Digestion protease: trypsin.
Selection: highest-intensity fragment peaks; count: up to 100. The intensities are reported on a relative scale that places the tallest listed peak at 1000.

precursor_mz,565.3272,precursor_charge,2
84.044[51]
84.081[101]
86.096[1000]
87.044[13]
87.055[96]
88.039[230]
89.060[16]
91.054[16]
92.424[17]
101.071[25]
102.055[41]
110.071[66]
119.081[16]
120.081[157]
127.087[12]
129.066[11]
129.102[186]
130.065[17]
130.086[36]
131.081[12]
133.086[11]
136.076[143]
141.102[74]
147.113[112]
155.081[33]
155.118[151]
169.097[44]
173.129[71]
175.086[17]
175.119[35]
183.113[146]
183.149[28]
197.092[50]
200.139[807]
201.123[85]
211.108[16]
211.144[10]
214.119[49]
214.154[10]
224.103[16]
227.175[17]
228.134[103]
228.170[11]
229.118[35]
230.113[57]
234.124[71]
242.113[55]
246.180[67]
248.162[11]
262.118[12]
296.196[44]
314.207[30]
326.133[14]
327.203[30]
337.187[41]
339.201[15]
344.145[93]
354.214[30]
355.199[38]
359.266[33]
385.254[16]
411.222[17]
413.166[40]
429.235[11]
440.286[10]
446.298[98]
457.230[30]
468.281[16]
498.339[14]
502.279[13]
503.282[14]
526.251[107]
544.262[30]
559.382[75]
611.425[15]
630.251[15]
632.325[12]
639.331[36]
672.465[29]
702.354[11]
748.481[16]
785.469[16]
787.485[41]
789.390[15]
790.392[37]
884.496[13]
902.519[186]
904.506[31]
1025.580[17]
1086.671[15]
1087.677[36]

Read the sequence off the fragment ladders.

The precursor has m/z 565.3272 and charge 2+, which gives a neutral mass of 1128.640 Da.

y-ion ladder, read starting at the C-terminus, from H2O plus a proton (19.018):
y1 147.113: +128.095 = K
y2 246.180: +99.067 = V
y3 359.266: +113.086 = L/I
y4 446.298: +87.032 = S
y5 559.382: +113.084 = L/I
y6 672.465: +113.083 = L/I
y7 787.485: +115.020 = D
y8 902.519: +115.034 = D
Going from the last y ion to the whole peptide (MH+): 227.13 = a gap, perhaps A + R, or L/I + N, or Q + V

From these steps alone: <gap 227.13>DDLLSLVK. Mass does not tell L from I, so L stands for either.

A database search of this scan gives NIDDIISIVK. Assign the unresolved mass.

NI weighs 227.127, for the gap of 227.13.
Its calculated mass is 1128.639 Da, and the precursor gives 1128.640.

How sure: 99%
Labelled peaks:
immonium K-NH3	84.08
immonium L/I	86.10
a1	87.06
immonium D	88.04
y1-H2O	129.10
y1-NH3	130.09
y1	147.11
IS-CO internal	173.13
IS-H2O internal	183.11
a2	200.14
IS internal	201.12
b2-NH3	211.11
II internal	227.18
b2	228.13
y2-H2O	228.17
ID internal	229.12
y2	246.18
IIS-H2O internal	296.20
IIS internal	314.21
b3-NH3	326.13
IDD internal	344.15
y3	359.27
DIIS internal	429.24
y4	446.30
IDDI internal	457.23
y5	559.38
y6	672.47
y7	787.49
y8	902.52